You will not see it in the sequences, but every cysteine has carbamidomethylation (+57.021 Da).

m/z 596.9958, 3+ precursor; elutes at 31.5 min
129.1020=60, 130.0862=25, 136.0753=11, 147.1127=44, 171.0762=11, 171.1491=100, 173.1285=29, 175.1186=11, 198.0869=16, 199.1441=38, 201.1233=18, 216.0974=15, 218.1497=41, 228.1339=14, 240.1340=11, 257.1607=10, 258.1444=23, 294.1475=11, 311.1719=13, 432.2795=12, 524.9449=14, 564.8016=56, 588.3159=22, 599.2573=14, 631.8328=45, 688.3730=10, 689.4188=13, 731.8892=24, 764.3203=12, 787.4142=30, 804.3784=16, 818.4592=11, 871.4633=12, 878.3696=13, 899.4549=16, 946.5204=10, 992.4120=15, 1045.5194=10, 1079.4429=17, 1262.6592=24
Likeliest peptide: VVQSISTQQEKETIAK
Posterior probability: 0.99
Lower-ranked matches: none
Intensity explained: 64% | Cleavages seen: 11 of 15 | Protein match: ATP synthase peripheral stalk subunit b, mitochondrial (ATP5PB, P24539) | Neutral mass: 1787.966 Da | Order not fixed by the main ion series: T7-Q8, K11-E12, T13-I14
Fragment assignments: 129.1020 y1-18, 130.0862 y1-17, 147.1127 y1, 171.1491 a2, 198.0869 int QS-18, 199.1441 b2, 201.1233 y2-17, 216.0974 int QS, 218.1497 y2, 228.1339 int VQ, 240.1340 int EK-18, 258.1444 int EK, 432.2795 y4, 588.3159 y10^2, 631.8328 y11^2, 688.3730 y12^2, 689.4188 y6, 731.8892 y13^2, 818.4592 y7, 946.5204 y8, 1262.6592 y11

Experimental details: The sample derives from Homo sapiens. Conditions of this sample: clinical group: histologically normal; time: adult; material: frontal cortex; extract: basic reversed-phase peptide fractionation; method: basic reversed-phase fractionation, LTQ Orbitrap Elite; fraction: 12. Acquired with HCD fragmentation.